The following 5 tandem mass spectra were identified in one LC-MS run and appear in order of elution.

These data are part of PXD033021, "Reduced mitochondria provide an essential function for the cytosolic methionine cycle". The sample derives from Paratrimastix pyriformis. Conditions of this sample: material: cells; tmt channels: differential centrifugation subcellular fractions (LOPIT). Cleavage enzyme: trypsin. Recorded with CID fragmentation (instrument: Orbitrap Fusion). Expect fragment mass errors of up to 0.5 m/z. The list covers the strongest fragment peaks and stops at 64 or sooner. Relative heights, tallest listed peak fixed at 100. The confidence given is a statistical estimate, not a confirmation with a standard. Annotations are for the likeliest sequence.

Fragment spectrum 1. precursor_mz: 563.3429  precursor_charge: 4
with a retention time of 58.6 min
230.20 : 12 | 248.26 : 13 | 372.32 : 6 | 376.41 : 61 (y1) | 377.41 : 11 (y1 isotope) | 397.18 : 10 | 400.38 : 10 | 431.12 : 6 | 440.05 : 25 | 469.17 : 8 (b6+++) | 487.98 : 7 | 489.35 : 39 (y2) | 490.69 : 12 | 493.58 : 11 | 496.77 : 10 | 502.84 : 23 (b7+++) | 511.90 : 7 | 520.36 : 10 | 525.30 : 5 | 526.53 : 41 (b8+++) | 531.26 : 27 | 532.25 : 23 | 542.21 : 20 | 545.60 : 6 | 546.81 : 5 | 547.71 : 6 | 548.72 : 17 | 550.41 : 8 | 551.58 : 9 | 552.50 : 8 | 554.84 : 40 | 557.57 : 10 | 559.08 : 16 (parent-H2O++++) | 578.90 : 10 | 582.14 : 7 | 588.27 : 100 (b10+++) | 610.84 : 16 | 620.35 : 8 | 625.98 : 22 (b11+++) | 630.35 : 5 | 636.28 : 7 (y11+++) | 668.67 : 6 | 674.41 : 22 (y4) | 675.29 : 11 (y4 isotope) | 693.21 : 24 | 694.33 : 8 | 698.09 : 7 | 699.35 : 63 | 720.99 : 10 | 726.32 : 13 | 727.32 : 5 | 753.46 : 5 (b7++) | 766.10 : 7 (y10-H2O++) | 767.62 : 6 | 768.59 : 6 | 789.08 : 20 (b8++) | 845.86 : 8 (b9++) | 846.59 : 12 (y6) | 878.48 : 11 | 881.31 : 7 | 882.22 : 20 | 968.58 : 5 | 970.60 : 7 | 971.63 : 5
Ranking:
1. [TMT6plex]-DK[TMT6plex]K[TMT6plex]EESTANALK[TMT6plex] - secure

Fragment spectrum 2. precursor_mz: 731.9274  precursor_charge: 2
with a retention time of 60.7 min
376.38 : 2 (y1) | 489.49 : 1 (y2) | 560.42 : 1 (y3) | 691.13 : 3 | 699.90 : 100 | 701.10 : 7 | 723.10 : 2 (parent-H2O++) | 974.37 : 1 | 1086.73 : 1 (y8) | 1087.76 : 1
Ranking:
1. [TMT6plex]-M[Oxidation]GQQNVALK[TMT6plex] - probable

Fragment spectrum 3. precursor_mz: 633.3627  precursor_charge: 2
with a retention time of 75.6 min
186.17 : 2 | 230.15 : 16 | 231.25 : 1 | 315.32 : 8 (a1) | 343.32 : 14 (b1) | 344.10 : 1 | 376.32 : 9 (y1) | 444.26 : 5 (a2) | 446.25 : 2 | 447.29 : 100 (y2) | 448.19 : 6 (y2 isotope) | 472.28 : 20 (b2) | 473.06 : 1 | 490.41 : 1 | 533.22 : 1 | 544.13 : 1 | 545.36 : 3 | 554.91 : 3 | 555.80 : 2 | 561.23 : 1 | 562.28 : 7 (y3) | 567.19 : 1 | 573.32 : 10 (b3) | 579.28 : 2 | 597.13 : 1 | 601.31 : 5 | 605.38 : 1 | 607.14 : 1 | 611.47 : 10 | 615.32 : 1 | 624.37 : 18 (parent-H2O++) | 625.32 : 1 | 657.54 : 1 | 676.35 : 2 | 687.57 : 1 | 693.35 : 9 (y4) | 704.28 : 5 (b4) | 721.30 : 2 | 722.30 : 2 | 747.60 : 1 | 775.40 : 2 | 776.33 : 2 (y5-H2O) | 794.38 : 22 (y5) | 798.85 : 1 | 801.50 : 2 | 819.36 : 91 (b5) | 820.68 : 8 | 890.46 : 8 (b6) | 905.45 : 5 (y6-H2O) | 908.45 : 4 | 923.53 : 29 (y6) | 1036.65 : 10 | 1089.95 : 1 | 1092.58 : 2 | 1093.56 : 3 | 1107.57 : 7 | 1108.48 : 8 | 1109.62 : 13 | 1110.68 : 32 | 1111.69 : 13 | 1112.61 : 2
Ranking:
1. [TMT6plex]-IETMDAK[TMT6plex] - secure

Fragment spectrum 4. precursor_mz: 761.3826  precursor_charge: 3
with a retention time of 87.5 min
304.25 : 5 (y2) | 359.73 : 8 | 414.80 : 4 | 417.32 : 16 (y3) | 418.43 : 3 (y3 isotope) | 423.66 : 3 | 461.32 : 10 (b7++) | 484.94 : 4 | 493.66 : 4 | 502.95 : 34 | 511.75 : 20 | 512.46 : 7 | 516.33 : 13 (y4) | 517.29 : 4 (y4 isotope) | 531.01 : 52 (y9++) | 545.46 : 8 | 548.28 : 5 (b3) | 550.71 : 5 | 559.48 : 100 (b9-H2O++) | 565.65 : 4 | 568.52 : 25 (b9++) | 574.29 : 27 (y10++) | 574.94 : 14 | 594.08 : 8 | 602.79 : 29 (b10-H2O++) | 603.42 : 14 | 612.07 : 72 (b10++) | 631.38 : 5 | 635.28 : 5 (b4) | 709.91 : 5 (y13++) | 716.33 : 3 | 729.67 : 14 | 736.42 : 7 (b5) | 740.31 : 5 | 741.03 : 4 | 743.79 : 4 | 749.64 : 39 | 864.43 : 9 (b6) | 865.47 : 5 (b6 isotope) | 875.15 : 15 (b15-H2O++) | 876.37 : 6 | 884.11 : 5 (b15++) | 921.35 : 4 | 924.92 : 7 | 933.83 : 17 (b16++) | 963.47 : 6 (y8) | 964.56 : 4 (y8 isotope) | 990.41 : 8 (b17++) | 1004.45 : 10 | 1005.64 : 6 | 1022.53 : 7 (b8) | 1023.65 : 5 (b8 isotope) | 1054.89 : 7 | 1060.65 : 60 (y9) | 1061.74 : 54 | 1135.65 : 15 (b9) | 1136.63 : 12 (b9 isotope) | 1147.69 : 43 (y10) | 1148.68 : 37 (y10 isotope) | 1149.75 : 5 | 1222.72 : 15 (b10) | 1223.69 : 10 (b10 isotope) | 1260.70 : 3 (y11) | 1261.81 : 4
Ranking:
1. [TMT6plex]-GTC[Carbamidomethyl]STQGTLSPSC[Carbamidomethyl]TVVLER - secure

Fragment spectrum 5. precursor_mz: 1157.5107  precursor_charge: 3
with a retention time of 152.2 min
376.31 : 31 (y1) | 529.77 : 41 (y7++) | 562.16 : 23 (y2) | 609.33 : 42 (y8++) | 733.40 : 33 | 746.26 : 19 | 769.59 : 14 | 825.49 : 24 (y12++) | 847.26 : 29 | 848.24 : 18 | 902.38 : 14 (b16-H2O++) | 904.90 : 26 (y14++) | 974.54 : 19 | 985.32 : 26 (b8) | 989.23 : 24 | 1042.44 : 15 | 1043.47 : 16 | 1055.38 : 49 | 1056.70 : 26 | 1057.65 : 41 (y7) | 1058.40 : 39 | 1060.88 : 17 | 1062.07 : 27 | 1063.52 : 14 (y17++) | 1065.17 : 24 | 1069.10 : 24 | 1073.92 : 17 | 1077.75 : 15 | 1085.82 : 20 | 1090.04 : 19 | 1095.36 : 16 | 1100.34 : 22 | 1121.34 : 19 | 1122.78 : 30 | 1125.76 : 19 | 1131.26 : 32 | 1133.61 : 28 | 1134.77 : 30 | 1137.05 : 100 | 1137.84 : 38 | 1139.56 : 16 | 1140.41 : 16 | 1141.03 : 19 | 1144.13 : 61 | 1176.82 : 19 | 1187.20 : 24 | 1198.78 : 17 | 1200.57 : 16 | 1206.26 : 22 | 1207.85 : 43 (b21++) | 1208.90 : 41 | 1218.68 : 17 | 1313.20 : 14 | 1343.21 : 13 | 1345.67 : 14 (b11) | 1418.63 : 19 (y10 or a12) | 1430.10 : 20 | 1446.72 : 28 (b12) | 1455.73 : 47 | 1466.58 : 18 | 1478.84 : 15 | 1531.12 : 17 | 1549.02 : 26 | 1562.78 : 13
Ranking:
1. [Acetyl]-MDFPHVDTSLC[Carbamidomethyl]TGC[Carbamidomethyl]GTC[Carbamidomethyl]ASNC[Carbamidomethyl]PIDGLWK[TMT6plex] - probable